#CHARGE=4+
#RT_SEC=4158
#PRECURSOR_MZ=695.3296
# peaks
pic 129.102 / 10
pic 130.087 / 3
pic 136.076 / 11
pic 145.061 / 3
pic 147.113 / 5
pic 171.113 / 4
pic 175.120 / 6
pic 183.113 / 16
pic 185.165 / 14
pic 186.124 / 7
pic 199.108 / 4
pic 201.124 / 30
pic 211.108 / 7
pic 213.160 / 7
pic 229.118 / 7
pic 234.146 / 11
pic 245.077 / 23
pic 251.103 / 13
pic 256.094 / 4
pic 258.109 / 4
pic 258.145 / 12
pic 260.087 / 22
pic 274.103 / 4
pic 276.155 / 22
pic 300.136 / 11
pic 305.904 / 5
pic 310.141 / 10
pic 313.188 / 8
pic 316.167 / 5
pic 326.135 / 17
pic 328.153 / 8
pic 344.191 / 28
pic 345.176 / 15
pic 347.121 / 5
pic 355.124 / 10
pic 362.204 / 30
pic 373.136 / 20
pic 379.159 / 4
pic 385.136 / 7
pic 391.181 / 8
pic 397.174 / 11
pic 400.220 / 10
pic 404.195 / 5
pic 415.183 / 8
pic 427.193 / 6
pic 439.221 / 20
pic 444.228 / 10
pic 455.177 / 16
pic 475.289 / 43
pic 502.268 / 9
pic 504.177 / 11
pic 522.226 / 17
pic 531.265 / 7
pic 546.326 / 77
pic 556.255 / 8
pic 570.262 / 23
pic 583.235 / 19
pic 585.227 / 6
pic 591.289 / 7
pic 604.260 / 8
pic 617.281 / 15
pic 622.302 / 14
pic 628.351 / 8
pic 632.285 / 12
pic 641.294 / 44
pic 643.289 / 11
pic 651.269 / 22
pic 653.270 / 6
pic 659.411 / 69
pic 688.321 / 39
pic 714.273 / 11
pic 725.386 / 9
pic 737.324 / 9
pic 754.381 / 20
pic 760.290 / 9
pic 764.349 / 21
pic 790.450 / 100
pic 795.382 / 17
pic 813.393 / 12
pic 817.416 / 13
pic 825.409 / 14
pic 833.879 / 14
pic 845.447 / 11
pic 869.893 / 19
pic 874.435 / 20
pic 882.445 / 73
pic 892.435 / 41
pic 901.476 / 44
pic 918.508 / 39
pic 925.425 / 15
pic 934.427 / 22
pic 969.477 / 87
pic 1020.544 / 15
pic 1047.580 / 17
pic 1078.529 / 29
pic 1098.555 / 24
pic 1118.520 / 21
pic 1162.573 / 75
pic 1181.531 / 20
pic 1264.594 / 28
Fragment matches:
mz,ion
129.10,y1-H2O
130.09,y1-NH3
147.11,y1
185.17,a2
213.16,b2
256.09,internal ASD-H2O
258.15,y2-H2O
274.10,internal ASD
276.16,y2
310.14,internal EPT-H2O
326.14,y5++
328.15,internal EPT
391.18,y3
415.18,internal PTES
502.27,y8-NH3++
522.23,y4
556.26,y14+++
643.29,internal PTESVE
651.27,y5
688.32,y11-H2O++
764.35,y6
795.38,b8-H2O
813.39,b8
833.88,y14++
874.44,y7-H2O
892.44,y7
1020.54,y8
1181.53,y21-H2O++
1264.59,y10
Candidate sequences: {"VLGEPTESVEASDAEDEKKLEMDEK": "99%"}
Modified residues: none; Theoretical neutral mass: 2777.2801 Da; Share of listed intensity explained: 23%; Bond coverage: 12 of 24; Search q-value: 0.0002
Looks chimeric with: EVDEQMLAIQSK, charge 2, m/z 695.85; its peaks: b2 229.12, y2 234.15, y3 362.20, y4 475.29, y5 546.33, y6 659.41, y7 790.45, y8 918.51, y10 1162.57

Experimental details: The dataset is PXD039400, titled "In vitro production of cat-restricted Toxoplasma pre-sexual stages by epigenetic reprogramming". The study covers Homo sapiens and Toxoplasma gondii RH. Sample details: strain: RH AP2XII-1 mAID / AP2XI-2 mAID; material: infected human foreskin fibroblast cells; genotype: AP2XII-1 and AP2XI-2 conditional double knockdown (auxin-inducible degron); treatment: indole-3-acetic acid (AP2 depletion); time: 48 h; medium: DMEM with 10% fetal bovine serum. The protease here was trypsin. The experiment used Q Exactive HF as its mass spectrometer.